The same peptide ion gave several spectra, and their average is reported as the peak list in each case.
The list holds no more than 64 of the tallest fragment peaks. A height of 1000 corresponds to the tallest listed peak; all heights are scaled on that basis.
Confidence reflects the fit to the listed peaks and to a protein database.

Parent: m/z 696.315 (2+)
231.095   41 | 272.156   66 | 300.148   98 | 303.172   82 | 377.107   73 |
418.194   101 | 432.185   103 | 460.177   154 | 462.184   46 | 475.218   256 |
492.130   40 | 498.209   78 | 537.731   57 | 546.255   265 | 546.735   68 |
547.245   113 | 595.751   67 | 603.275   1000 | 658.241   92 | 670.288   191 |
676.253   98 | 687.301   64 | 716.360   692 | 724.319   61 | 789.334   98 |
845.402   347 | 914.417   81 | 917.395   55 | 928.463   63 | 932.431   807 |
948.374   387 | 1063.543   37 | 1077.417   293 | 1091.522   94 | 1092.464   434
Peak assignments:
y3	303.172
y4	418.194
y5	475.218
y6	546.255
y7	603.275
y8	716.360
y9	845.402
y10	932.431
y11	1092.464
y11++	546.735
b3	300.148
b4	460.177
b6	676.253
b7	789.334
b9	917.395
y10-H2O	914.417
y11-H2O++	537.731
b6-H2O	658.241
a3	272.156
a4	432.185
prec-H2O++	687.301
int(C[Carbamidomethyl]SE)	377.107
Proposed peptide: DALC[Carbamidomethyl]SELGAGDAGR
Probability correct: 99%
Intensity explained: 77% | Order not shown by the fragments: D1-L3, A12-R14

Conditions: Organism of origin: Zea mays. The method of fragmentation was CID.